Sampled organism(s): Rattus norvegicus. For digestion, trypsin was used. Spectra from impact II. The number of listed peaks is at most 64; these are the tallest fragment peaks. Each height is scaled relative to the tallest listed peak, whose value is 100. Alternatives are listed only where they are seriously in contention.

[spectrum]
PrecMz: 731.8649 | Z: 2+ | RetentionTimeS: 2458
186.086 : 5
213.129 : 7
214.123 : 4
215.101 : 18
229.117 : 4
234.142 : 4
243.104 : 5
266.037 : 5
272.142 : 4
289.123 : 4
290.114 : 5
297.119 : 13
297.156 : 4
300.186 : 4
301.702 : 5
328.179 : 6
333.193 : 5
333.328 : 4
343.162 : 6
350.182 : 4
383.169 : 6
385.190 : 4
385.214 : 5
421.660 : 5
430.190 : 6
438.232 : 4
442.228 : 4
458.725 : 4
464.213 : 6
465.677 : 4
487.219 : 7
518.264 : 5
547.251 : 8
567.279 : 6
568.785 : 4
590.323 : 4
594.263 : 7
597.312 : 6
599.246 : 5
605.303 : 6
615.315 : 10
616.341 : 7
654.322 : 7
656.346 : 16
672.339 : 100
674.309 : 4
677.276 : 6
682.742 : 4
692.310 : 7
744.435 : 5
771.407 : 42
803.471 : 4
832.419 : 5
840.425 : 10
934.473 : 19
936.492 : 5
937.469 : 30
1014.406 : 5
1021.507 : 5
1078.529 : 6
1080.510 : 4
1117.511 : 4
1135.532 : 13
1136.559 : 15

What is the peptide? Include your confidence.
VDLGGSYVGPTQNR
Chance of being right: 99%

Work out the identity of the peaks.
b2 = 215.10 | int. DL = 229.12 | a3 = 300.19 | b3 = 328.18 | int. DLGG = 343.16 | b4 = 385.21 | b5 = 442.23 | y8-H2O^2 = 458.73 | y4 = 518.26 | y5-H2O = 597.31 | y5 = 615.32 | y6-H2O = 654.32 | y6 = 672.34 | b7-H2O = 674.31 | b7 = 692.31 | y7 = 771.41 | y8 = 934.47 | y9 = 1021.51 | y10 = 1078.53 | y11-H2O = 1117.51 | y11 = 1135.53

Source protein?
Amine oxidase [flavin-containing] B (Maob, P19643), residues 54 to 67.

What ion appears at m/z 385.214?
Ion b4 is the peak at m/z 385.214: the first 4 residues (VDLG), charge 1+.